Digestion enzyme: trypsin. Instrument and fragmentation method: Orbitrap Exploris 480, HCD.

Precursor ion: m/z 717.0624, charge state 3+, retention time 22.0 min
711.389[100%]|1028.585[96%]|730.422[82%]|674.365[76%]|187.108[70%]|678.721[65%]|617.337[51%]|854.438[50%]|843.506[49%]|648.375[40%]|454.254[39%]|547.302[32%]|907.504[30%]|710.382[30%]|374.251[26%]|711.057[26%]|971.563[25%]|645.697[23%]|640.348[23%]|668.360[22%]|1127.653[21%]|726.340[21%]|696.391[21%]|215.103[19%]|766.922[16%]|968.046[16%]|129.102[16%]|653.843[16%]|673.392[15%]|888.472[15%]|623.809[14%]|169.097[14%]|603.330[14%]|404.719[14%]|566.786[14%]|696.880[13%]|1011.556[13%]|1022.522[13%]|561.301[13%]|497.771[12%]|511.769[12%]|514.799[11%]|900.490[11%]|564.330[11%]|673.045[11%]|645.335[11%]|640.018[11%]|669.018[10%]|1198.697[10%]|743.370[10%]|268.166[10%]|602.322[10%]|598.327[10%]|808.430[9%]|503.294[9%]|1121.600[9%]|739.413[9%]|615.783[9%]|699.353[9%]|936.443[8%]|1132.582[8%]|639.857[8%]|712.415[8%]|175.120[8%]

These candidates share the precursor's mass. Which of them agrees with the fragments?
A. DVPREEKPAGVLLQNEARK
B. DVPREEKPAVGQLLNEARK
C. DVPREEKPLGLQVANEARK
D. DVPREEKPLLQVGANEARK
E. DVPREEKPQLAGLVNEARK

Option B, DVPREEKPAVGQLLNEARK.

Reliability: 99%
Peak assignments: [(129.102, "y1-H2O"), (169.097, "int PA"), (187.108, "a2"), (215.103, "b2"), (268.166, "int PAV"), (374.251, "y3"), (503.294, "y4"), (511.769, "b9²⁺"), (514.799, "y9²⁺"), (561.301, "b10²⁺"), (564.330, "y10²⁺"), (617.337, "y5"), (639.857, "y12-NH3²⁺"), (645.335, "b12-NH3²⁺"), (645.697, "y17³⁺"), (648.375, "y12²⁺"), (653.843, "b12²⁺"), (678.721, "y18³⁺"), (710.382, "b13²⁺"), (711.057, "parent-H2O³⁺"), (711.389, "parent-NH3³⁺"), (726.340, "b6"), (730.422, "y6"), (766.922, "b14²⁺"), (843.506, "y7"), (854.438, "b7"), (888.472, "b16²⁺"), (968.046, "y17²⁺"), (971.563, "y8"), (1011.556, "y9-NH3"), (1022.522, "b9"), (1028.585, "y9"), (1121.600, "b10"), (1127.653, "y10"), (1198.697, "y11")]